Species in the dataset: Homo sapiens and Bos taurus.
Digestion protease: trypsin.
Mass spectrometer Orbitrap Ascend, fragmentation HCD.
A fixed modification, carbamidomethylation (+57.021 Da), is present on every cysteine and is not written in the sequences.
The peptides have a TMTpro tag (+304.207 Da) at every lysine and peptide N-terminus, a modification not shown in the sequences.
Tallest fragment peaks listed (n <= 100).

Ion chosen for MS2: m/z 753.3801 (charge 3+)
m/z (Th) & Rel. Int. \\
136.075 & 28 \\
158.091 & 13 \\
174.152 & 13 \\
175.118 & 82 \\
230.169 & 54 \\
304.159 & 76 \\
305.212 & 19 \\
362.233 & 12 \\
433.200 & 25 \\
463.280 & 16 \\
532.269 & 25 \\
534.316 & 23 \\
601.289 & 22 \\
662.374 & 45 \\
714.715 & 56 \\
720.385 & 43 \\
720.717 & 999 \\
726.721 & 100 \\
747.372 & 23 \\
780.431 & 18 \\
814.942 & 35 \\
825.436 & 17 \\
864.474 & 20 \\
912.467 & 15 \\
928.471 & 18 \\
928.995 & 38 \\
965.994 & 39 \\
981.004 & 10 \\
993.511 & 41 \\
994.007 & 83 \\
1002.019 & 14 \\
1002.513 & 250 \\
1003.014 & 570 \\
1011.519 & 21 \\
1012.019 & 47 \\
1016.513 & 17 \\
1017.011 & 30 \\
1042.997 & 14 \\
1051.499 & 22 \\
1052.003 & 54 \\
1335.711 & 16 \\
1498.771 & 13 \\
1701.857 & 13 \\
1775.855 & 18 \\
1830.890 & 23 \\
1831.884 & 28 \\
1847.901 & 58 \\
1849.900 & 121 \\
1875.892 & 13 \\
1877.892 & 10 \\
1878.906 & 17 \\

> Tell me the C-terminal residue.
Residue: arginine (R).

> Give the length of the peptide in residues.
It contains 14 residues.

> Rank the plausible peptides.
GTAQYSSQKS(ph)VEER
Posterior probability: 95%

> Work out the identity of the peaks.
175.118 = y1 +R, 304.159 = y2 +E, 433.200 = y3 +E, 532.269 = y4 +V, 362.233 = b1 +G, 463.280 = b2 +T, 534.316 = b3 +A, 662.374 = b4 +Q, 825.436 = b5 +Y, 912.467 = b6 +S, 780.431 = b9++ +SQK, 158.091 = y1-NH3, 601.289 = y5-H3PO4, 1335.711 = y9-H3PO4, 1498.771 = y10-H3PO4, 814.942 = b10-H3PO4++, 864.474 = b11-H3PO4++, 928.995 = b12-H3PO4++, 993.511 = b13-H3PO4++, 720.717 = prec-H3PO4+++, 747.372 = prec-H2O+++, 136.075 = imm(Y), 305.212 = whole tag, 994.007 = b13-H3PO4++ M+1